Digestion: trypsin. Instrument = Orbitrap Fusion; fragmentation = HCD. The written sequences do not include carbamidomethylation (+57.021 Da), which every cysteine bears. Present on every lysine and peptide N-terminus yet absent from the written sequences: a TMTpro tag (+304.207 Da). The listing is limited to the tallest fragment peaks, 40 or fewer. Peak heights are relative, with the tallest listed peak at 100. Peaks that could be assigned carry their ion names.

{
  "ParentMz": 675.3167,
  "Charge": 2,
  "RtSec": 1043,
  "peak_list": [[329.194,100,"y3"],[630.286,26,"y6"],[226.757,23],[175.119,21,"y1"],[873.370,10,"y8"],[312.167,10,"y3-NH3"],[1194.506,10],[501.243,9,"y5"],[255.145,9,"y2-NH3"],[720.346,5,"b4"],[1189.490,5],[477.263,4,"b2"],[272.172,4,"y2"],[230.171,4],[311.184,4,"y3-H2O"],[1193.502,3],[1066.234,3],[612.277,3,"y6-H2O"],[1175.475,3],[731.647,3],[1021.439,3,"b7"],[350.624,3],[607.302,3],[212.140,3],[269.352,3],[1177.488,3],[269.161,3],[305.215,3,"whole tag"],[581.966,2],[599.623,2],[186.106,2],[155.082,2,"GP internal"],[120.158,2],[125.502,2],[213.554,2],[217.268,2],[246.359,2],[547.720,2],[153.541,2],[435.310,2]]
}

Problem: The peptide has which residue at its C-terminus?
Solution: Arginine, i.e. R.

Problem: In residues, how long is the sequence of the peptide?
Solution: Residue count: 10.

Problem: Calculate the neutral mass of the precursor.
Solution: By the relation M = (m/z − 1.00728) × 2, M is 1348.619 Da.

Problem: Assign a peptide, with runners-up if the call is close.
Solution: GDQDEGDGPR, probability 0.99

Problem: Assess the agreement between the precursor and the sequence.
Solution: By calculation the m/z is 675.3163, which means an error of +0.6 ppm.